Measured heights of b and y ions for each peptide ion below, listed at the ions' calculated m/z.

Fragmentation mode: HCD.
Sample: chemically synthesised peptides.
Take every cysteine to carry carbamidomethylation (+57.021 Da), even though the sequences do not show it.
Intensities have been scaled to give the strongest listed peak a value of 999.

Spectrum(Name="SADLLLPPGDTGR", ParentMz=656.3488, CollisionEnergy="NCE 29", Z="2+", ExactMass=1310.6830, mz=[159.08, 274.10, 333.19, 350.17, 387.19, 500.27, 505.24, 602.29, 613.36, 699.34, 812.43, 925.51], intensity=[10, 150, 70, 60, 160, 190, 20, 40, 50, 999, 230, 80], label=["b2", "b3", "y3", "y7++", "b4", "b5", "y5", "y6", "b6", "y7", "y8", "y9"])

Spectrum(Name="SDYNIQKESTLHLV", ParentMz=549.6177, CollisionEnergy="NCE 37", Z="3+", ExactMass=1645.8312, mz=[118.09, 203.07, 231.17, 366.13, 368.23, 463.77, 480.17, 481.31, 527.80, 582.36, 584.34, 593.26, 641.36, 669.39, 722.89, 798.44, 926.53, 978.45, 1054.59, 1167.67], intensity=[120, 999, 390, 170, 839, 120, 220, 120, 50, 140, 80, 100, 150, 390, 80, 320, 400, 50, 190, 70], label=["y1", "b2", "y2", "b3", "y3", "y8++", "b4", "y4", "y9++", "y5", "y10++", "b5", "y11++", "y6", "y12++", "y7", "y8", "b8", "y9", "y10"])

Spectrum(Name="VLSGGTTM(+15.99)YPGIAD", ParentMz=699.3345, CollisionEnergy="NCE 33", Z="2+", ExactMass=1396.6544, mz=[134.04, 205.08, 213.16, 300.19, 357.21, 472.24, 515.28, 616.33, 635.30, 763.37, 926.43, 1080.50, 1193.59], intensity=[410, 999, 350, 50, 20, 669, 30, 20, 140, 230, 280, 280, 50], label=["y1", "y2", "b2", "b3", "b4", "y5", "b6", "b7", "y6", "b8", "b9", "b11", "b12"])

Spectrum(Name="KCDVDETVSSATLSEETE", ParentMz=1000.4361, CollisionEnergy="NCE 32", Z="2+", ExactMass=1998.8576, mz=[148.06, 249.11, 289.13, 378.15, 404.16, 503.23, 517.73, 594.23, 618.26, 647.28, 707.31, 747.30, 848.35, 947.41, 1034.45, 1121.48, 1192.52, 1293.56, 1406.65], intensity=[589, 999, 80, 140, 120, 160, 50, 110, 200, 100, 80, 230, 270, 579, 120, 60, 130, 120, 70], label=["y1", "y2", "b2", "y3", "b3", "b4", "b9++", "y5", "b5", "b12++", "y6", "b6", "b7", "b8", "b9", "b10", "b11", "b12", "b13"])

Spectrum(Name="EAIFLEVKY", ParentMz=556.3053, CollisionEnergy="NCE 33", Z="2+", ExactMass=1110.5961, mz=[182.08, 201.09, 310.18, 314.17, 326.19, 399.72, 409.24, 456.27, 461.24, 538.29, 574.32, 651.37, 703.37, 798.44, 911.52, 982.56], intensity=[210, 729, 999, 200, 10, 70, 509, 20, 40, 480, 40, 689, 30, 729, 180, 30], label=["y1", "b2", "y2", "b3", "y5++", "y6++", "y3", "y7++", "b4", "y4", "b5", "y5", "b6", "y6", "y7", "y8"])

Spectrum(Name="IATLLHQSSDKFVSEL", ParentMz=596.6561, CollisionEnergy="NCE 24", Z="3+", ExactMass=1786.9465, mz=[132.10, 185.13, 261.14, 286.18, 348.18, 399.26, 447.24, 476.27, 570.28, 594.31, 597.83, 638.81, 671.36, 695.35, 720.90, 722.41, 751.90, 764.41, 802.42, 828.93, 837.94, 924.47, 1011.50, 1066.55, 1139.56], intensity=[310, 490, 20, 60, 80, 10, 10, 10, 20, 20, 90, 90, 30, 110, 30, 10, 90, 50, 999, 230, 529, 20, 30, 10, 20], label=["y1", "b2", "y2", "b3", "y3", "b4", "y4", "b9++", "y10++", "y5", "b11++", "y11++", "b12++", "y12++", "b13++", "y6", "y13++", "b14++", "y14++", "b15++", "y15++", "y8", "y9", "b10", "y10"])

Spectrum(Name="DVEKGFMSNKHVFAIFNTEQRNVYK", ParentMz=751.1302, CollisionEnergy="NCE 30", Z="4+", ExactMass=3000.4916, mz=[147.11, 215.10, 310.18, 344.15, 404.23, 529.26, 622.66, 637.30, 649.83, 665.36, 686.84, 706.37, 732.38, 741.89, 760.37, 776.06, 795.89, 807.45, 815.42, 825.09, 844.09, 852.43, 864.96, 865.09, 886.79, 898.11, 929.81, 933.49, 936.49, 952.47, 1037.54, 1098.07, 1136.54, 1151.58], intensity=[461, 461, 461, 154, 154, 77, 615, 154, 154, 307, 461, 77, 154, 307, 77, 154, 154, 154, 999, 154, 922, 230, 538, 154, 307, 154, 230, 461, 77, 77, 77, 154, 230, 154], label=["y1", "b2", "y2", "b3", "y6++", "b5", "y15+++", "b11++", "y10++", "y16+++", "b12++", "y11++", "y18+++", "y12++", "b13++", "y19+++", "b14++", "y6", "y13++", "y20+++", "y21+++", "b15++", "y14++", "b22+++", "y22+++", "b23+++", "y23+++", "y15++", "y7", "b24+++", "y8", "y18++", "b10", "y9"])